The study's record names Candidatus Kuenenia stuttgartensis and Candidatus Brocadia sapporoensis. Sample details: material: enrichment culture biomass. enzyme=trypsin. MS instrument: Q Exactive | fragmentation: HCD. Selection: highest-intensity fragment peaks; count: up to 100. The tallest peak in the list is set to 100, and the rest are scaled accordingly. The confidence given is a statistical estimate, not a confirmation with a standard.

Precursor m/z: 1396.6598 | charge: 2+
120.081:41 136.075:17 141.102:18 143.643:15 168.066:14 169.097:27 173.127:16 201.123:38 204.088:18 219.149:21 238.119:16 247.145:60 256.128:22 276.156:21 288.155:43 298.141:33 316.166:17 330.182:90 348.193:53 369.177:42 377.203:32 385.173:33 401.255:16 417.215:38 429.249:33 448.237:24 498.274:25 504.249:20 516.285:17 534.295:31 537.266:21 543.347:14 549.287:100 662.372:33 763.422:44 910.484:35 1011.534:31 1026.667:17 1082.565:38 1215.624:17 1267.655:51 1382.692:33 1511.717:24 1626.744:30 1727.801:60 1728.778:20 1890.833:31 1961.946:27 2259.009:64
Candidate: FVTVSPAEAYTDEDGQATFTITATEK
Confidence: high, 99%
Modified residues: none
Formula: C123H186N28O46
Precursor error: -0.9 ppm
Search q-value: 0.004
Source protein: Big-1 domain-containing protein (BIY37_01210, A0A1V6M312)
Residues: 11-36
Precursor neutral mass: 2791.305 Da
Identified fragments: 549.287 = y5; 330.182 = b3-H2O; 2259.009 = y21; 1727.801 = y16; 247.145 = b2; 348.193 = b3; 1267.655 = y12; 763.422 = y7; 288.155 = internal TVS; 369.177 = internal PAEA; 120.081 = imm. F; 201.123 = internal VT; 1082.565 = y10; 910.484 = y8; 1382.692 = y13; 298.141 = internal PAE; 385.173 = internal SPAE; 429.249 = b4-H2O; 662.372 = y6; 377.203 = y3; 1890.833 = y17; 1011.534 = y9; 534.295 = b5; 1626.744 = y15; 169.097 = internal PA; 1511.717 = y14; 448.237 = y4; 256.128 = internal SPA; 276.156 = y2; 219.149 = a2; 141.102 = internal PA-CO; 516.285 = b5-H2O; 136.075 = imm. Y; 173.127 = internal VT-CO; 238.119 = internal SPA-H2O